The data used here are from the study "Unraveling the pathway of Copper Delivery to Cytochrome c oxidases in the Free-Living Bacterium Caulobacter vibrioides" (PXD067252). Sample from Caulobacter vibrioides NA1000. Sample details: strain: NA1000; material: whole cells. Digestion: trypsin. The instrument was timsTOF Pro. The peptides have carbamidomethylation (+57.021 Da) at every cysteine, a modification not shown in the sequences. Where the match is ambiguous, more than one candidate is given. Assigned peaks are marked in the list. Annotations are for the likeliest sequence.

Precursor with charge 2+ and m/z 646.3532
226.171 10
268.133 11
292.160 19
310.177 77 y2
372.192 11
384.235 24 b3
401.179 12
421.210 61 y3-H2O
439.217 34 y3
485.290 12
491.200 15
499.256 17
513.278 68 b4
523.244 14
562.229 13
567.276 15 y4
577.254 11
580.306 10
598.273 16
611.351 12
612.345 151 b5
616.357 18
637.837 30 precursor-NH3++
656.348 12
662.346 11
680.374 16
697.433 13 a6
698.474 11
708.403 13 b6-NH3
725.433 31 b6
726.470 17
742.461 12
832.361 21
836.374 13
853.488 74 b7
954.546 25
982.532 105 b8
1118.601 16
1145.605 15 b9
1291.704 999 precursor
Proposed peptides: {"RVQEVLQQ[Deamidated]YK": "99%"}
Modifications: deamidation on Q8; Backbone bonds with an ion: 7 of 9; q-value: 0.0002; From protein: ATP synthase subunit beta (atpD, Q9A2V9); Location: 435-444; Organism: Caulobacter vibrioides; Order not fixed by the main ion series: R1-Q3